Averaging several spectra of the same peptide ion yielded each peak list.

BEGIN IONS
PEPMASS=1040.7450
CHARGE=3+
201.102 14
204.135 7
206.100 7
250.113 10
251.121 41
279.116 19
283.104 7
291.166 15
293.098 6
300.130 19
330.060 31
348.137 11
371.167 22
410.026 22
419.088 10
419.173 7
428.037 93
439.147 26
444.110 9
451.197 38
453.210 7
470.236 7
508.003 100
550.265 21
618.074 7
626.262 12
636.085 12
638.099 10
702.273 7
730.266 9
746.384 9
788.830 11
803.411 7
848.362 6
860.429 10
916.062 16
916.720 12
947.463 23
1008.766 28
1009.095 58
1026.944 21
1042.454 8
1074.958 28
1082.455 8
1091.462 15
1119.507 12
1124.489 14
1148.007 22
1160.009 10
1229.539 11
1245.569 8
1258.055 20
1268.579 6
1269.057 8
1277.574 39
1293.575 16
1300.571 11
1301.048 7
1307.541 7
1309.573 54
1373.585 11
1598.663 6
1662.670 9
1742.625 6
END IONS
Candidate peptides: {"S[Phospho]NM[Oxidation]FC[Carbamidomethyl]AGYLEGGKDSC[Carbamidomethyl]QGDSGGPVVC[Carbamidomethyl]SGK": "moderate", "SNM[Oxidation]FC[Carbamidomethyl]AGY[Phospho]LEGGKDSC[Carbamidomethyl]QGDSGGPVVC[Carbamidomethyl]SGK": "very weak", "SNM[Oxidation]FC[Carbamidomethyl]AGYLEGGKDS[Phospho]C[Carbamidomethyl]QGDSGGPVVC[Carbamidomethyl]SGK": "very weak"}
The peaks do not settle the modification site.
Assignments (first sequence):
204.14 → y2
291.17 → y3
451.20 → y4
550.27 → y5
746.38 → y7
803.41 → y8
860.43 → y9
947.46 → y10
1119.51 → y12

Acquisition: This sample is of Escherichia coli origin. Dissociation method: HCD.